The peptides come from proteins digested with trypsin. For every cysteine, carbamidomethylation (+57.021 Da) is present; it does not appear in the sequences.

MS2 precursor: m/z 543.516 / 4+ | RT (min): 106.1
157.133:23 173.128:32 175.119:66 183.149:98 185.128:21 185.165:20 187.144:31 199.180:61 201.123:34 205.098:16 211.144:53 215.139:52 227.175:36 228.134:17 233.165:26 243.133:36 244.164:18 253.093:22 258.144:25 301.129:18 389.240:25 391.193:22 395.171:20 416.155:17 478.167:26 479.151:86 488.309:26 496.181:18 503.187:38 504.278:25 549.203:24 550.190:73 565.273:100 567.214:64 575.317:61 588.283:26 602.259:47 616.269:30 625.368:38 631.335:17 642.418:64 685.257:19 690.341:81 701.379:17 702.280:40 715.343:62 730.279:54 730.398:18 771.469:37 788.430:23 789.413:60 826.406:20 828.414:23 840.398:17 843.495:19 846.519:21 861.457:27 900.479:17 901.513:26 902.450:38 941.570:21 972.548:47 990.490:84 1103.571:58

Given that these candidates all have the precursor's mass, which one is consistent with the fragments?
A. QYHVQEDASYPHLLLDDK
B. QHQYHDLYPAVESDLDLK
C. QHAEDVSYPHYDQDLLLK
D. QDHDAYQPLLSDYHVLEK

D fits best. Matched ions (b and y): 0 for A, 1 for B, 2 for C and 9 for D.

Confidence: 0.99
Fragment annotation:
y2-H2O 258.144
y3 389.240
int. DYH 416.155
b4-H2O 478.167
b4-NH3 479.151
y4 488.309
b4 496.181
int. SDYH 503.187
b5-H2O 549.203
b5-NH3 550.190
b5 567.214
y5 625.368
a6 702.280
b6 730.279
y6 788.430
y8 990.490
y9 1103.571